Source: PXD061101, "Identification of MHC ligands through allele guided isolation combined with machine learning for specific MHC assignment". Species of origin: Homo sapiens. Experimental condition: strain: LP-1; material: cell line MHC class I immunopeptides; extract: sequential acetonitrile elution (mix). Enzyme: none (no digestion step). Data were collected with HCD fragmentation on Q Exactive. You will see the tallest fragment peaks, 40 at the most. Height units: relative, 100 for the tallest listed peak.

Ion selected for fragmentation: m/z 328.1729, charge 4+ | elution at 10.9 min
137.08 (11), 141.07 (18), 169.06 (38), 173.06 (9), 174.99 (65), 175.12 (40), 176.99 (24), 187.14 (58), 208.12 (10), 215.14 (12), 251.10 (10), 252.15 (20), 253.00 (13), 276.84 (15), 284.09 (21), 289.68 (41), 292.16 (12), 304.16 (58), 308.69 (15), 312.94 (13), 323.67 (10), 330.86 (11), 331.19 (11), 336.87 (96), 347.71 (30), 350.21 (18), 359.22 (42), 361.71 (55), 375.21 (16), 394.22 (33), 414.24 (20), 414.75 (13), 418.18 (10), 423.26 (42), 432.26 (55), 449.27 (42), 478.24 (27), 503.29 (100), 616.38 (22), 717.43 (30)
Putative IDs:
1) EGDYKTIAKER (prob. 0.99)
Elemental formula: C56H92N16O20; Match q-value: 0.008; Source protein: Endophilin-B1 (SH3GLB1, Q9Y371); Location: 152-162; Order taken from the database: none
Fragment assignments:
137.08 11 unassigned
141.07 18 unassigned
169.06 38 b2-H2O
173.06 9 int. GD
174.99 65 unassigned
175.12 40 y1
176.99 24 unassigned
187.14 58 int. TI-CO
208.12 10 y3-NH3²⁺
215.14 12 int. TI
251.10 10 unassigned
252.15 20 y4²⁺
253.00 13 unassigned
276.84 15 unassigned
284.09 21 b3-H2O
289.68 41 unassigned
292.16 12 int. YK
304.16 58 y2
308.69 15 y5²⁺
312.94 13 unassigned
323.67 10 prec-H2O⁴⁺
330.86 11 unassigned
331.19 11 unassigned
336.87 96 y8³⁺
347.71 30 unassigned
350.21 18 y6-H2O²⁺
359.22 42 y6²⁺
361.71 55 unassigned
375.21 16 y9³⁺
394.22 33 y10³⁺
414.24 20 y3-H2O
414.75 13 y7-NH3²⁺
418.18 10 unassigned
423.26 42 y7²⁺
432.26 55 y3
449.27 42 unassigned
478.24 27 unassigned
503.29 100 y4
616.38 22 y5
717.43 30 y6